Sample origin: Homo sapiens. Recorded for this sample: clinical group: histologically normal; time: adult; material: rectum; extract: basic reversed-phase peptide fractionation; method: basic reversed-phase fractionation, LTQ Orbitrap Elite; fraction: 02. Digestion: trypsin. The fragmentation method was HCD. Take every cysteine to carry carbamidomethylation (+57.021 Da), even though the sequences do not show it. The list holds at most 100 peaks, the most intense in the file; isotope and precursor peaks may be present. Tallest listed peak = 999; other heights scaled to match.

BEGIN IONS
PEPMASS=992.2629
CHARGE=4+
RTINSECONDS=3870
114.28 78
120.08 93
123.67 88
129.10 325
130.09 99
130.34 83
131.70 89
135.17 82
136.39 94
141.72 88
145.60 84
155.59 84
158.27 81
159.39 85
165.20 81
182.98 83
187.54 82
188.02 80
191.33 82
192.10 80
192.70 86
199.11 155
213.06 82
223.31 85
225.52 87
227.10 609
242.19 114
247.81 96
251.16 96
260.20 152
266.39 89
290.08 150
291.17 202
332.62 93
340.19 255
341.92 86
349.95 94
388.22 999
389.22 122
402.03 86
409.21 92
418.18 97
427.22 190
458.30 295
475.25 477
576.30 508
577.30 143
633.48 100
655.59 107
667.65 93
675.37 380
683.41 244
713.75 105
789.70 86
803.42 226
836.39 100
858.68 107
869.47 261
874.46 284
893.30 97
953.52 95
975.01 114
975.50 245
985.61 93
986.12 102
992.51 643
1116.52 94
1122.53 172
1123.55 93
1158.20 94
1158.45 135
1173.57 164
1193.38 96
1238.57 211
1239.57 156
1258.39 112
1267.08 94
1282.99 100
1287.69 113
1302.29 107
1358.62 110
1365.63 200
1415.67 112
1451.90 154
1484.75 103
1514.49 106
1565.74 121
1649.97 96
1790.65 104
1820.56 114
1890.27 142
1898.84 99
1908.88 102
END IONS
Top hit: RRAPSVANVGSHCDLSLKIPEISIQDM[+15.9949]TAQVTSPSGK (probable, 90%)
Modified residues: oxidation on M27
Formula: C166H281N51O57S2
Calculated mass: 3965.0099 Da
Mass error: +3.2 ppm
Explained intensity: 37%
Protein match: Filamin-A (FLNA, P21333)
Protein's organism: Homo sapiens
Peak assignments: y_1-H2O+ = 129.10 | y_1-NH3+ = 130.09 | y_3+ = 291.17 | int. IPE = 340.19 | y_4+ = 388.22 | y_4+ iso1 = 389.22 | int. PEIS = 427.22 | y_5+ = 475.25 | y_6+ = 576.30 | y_6+ iso1 = 577.30 | y_7+ = 675.37 | y_8+ = 803.42 | y_9+ = 874.46 | b_18++ = 975.01 | y_10+ = 975.50 | y_11+ = 1122.53 | y_12-CH4SO+ = 1173.57 | y_13+ = 1365.63 | y_15+ = 1565.74